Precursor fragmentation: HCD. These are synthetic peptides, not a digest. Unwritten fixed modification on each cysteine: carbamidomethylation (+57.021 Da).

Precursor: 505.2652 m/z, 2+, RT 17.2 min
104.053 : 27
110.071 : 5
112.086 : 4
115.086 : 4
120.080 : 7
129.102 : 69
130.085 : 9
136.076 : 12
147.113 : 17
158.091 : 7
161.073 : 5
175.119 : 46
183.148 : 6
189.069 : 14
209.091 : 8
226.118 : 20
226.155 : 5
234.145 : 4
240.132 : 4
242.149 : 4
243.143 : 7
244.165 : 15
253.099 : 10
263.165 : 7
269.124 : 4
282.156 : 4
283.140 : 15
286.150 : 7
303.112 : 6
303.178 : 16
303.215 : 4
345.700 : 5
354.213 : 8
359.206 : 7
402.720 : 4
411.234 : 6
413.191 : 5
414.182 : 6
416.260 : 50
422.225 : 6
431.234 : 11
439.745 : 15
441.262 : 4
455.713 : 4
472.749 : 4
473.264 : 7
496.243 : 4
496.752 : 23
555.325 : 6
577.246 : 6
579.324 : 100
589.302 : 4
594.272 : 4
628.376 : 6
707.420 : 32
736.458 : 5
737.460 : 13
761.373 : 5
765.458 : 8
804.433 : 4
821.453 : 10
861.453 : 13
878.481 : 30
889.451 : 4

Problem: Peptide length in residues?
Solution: Residue count: 8.

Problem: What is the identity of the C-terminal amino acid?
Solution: It is arginine (R).

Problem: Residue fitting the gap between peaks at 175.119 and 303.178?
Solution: The distance between the peaks is 128.059, which fits the residue mass of glutamine (Q), 128.059.

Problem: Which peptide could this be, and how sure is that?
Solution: MGNKYLQR
How sure: 0.99
Other contenders: nothing close

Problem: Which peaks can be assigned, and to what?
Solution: 104.053 -> imm(M), 112.086 -> imm(R-NH3), 136.076 -> imm(Y), 158.091 -> y1-NH3, 161.073 -> a2, 175.119 -> y1, 189.069 -> b2, 242.149 -> internal-LQ, 243.143 -> internal-NK, 286.150 -> y2-NH3, 303.112 -> b3, 303.178 -> y2, 345.700 -> y5-NH3++, 354.213 -> y5++, 402.720 -> y6-NH3++, 411.234 -> y6++, 413.191 -> b4-H2O, 414.182 -> b4-NH3, 416.260 -> y3, 431.234 -> y7-NH3++, 439.745 -> y7++, 496.752 -> precursor-NH3++, 577.246 -> b5-NH3, 579.324 -> y4, 594.272 -> b5, 707.420 -> y5, 804.433 -> y6-NH3, 821.453 -> y6, 861.453 -> y7-NH3, 878.481 -> y7

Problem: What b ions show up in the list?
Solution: b2, b3 and b5.

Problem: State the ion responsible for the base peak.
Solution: Ion: y4. m/z: 579.324. Corresponds to the last 4 residues (YLQR), charge 1+.

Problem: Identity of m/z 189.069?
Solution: Identity of m/z 189.069: b2 - the first 2 residues (MG), charge 1+.